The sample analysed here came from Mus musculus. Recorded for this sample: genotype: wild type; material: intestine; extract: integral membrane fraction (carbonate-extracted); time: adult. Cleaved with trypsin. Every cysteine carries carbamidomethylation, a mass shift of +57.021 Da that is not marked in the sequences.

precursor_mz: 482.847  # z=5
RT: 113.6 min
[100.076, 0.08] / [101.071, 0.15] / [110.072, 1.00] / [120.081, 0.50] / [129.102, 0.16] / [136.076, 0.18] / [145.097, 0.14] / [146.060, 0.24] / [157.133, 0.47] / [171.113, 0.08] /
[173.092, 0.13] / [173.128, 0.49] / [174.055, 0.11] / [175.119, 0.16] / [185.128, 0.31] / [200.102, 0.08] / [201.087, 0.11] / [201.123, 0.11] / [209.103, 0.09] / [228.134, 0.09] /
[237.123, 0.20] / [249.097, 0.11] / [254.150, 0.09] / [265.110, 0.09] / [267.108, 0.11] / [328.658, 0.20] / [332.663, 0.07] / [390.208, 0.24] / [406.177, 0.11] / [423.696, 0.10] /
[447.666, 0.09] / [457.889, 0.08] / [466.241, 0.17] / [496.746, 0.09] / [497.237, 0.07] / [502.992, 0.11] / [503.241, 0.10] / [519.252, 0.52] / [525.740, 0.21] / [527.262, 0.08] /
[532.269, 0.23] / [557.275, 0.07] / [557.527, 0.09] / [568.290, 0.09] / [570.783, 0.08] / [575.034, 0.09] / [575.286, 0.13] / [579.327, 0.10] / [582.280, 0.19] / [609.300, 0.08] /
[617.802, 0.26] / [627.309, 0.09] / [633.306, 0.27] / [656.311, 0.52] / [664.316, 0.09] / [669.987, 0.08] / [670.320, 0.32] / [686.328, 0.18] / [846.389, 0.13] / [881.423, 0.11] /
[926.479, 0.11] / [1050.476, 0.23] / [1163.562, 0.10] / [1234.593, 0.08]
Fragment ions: y1 +R = 175.12 | y3 +QS = 390.21 | y4 +E = 519.25 | y5 +H = 656.31 | y5 2+ = 328.66 | y6 +W[Trp->Kynurenin] = 846.39 | y6 2+ = 423.70 | y7 2+ +F = 497.24 | y8 +G = 1050.48 | y8 2+ = 525.74 | y9 +L = 1163.56 | y9 2+ = 582.28 | y10 +A = 1234.59 | y10 2+ = 617.80 | y11 2+ +H = 686.33 | y11 3+ = 457.89 | y15 3+ = 633.31 | b2 +IA = 185.13 | b8 = 926.48 | a2 = 157.13 | internal AT-CO = 145.10 | internal LG = 171.11 | internal AT = 173.09 | internal TV-CO = 173.13 | internal TV = 201.12 | internal HA = 209.10 | internal VQ = 228.13 | internal HE-H2O = 249.10 | internal HE = 267.11 | internal TVQH = 466.24 | internal HEFL = 527.26 | immonium Q = 101.07 | immonium H = 110.07 | immonium F = 120.08
ID: IATVQHEFLHALGFW[Trp->Kynurenin]HEQSR
Est. probability: 90%
Mods: oxidation to kynurenine on W15
Molecular formula: C110H160N32O30
Calculated monoisotopic mass: 2409.1978 Da
Protein: Meprin A subunit beta (Mep1b, Q61847)
Protein positions: 148-167
Taxon: Mus musculus